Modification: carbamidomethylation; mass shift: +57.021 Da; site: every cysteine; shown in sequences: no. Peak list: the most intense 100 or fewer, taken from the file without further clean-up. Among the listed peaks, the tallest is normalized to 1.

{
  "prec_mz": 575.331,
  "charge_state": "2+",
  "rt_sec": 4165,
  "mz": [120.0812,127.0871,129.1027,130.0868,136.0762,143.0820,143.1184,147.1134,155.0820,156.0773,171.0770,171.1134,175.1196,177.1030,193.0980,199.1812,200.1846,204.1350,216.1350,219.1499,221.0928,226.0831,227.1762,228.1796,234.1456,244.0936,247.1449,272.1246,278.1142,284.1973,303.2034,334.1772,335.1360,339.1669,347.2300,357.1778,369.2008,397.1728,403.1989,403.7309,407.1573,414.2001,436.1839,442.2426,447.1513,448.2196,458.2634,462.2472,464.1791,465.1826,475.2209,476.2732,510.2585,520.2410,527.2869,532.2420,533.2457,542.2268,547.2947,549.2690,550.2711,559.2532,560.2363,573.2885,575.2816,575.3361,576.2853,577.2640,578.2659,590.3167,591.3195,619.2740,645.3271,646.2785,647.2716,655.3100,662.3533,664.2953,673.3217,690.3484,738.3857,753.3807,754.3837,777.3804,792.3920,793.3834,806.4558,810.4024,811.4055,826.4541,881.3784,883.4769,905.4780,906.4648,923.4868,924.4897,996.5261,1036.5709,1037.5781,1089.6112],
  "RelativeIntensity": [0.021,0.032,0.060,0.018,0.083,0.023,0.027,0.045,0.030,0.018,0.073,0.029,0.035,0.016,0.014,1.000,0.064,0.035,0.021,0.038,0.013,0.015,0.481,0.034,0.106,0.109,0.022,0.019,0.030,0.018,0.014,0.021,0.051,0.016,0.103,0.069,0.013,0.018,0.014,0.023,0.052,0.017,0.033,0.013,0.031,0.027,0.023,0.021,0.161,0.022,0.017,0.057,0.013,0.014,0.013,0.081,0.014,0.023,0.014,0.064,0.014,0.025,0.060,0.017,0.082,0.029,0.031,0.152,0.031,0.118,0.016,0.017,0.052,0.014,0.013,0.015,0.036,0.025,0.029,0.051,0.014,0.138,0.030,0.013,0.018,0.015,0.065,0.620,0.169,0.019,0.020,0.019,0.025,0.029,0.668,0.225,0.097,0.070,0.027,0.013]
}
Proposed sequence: LLLGYNEISK
Confidence: very high
Modified residues: none; Chemical formula: C53H88N12O16; Theoretical neutral mass: 1148.6441 Da; Bond coverage: 9 of 9; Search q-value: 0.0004; Protein: Osteomodulin (OMD, Q99983)
Labelled peaks: y1-18 at 129.10, y1-17 at 130.09, immonium Y at 136.08, int(LG-28) at 143.12, y1 at 147.11, int(LG) at 171.11, int(GY-28) at 193.10, a2 at 199.18, a2 M+1 at 200.18, y2-18 at 216.14, int(GY) at 221.09, int(NE-18) at 226.08, b2 at 227.18, b2 M+1 at 228.18, y2 at 234.15, int(NE) at 244.09, int(YN) at 278.11, int(LLG) at 284.20, int(LGY) at 334.18, int(GYN) at 335.14, int(NEI-18) at 339.17, y3 at 347.23, int(NEI) at 357.18, int(YNE) at 407.16, int(LGYN) at 448.22, y4-18 at 458.26, y8^2 at 462.25, int(GYNE) at 464.18, int(GYNE) M+1 at 465.18, y4 at 476.27, int(YNEI) at 520.24, y5-17 at 573.29, y5 at 590.32, y5 M+1 at 591.32, y6 at 753.38, y6 M+1 at 754.38, y7-18 at 792.39, y7-17 at 793.38, y7 at 810.40, y7 M+1 at 811.41, y8-18 at 905.48, y8-17 at 906.46, y8 at 923.49, y8 M+1 at 924.49, y9 at 1036.57, y9 M+1 at 1037.58

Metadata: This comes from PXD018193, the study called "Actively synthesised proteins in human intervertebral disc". In terms of species, the sample is from Homo sapiens. Protease used: trypsin. Instrument and fragmentation method: Orbitrap Fusion Lumos, HCD.